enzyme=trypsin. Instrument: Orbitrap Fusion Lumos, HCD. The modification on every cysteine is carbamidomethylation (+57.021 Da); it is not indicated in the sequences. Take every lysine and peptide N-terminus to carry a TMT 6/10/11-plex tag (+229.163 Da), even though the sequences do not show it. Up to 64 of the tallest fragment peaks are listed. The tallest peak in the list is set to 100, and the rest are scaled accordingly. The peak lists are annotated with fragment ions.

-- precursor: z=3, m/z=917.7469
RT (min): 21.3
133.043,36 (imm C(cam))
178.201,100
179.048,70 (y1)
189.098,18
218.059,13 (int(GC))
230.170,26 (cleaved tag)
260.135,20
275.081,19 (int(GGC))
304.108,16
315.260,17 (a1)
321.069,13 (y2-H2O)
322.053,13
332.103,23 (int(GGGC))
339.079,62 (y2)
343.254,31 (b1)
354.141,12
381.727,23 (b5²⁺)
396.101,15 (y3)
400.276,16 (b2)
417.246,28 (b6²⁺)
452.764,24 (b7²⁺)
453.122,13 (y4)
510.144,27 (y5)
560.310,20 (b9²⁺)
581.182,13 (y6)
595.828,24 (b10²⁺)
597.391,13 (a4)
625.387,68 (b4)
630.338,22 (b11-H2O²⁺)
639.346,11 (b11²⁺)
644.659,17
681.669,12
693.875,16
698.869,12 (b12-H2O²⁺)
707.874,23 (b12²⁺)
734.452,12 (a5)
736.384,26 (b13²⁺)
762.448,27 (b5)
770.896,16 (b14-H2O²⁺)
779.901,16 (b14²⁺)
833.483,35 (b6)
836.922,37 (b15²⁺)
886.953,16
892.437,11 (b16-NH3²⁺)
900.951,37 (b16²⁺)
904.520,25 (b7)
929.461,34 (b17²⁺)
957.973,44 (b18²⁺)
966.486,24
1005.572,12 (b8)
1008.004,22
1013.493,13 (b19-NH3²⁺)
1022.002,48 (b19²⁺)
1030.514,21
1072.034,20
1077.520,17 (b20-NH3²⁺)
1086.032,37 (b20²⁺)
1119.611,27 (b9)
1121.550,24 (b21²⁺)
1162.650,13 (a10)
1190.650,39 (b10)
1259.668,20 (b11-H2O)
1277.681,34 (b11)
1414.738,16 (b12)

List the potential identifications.
IGPQHAATNASHGSNQGGQQAGGGCC
Confidence in the match: almost certain

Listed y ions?
y1, y2, y3, y4, y5 and y6.

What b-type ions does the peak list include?
b1, b2, b4, b5, b6, b7, b8, b9, b10, b11, b12, b13, b14, b15, b16, b17, b18, b19, b20 and b21.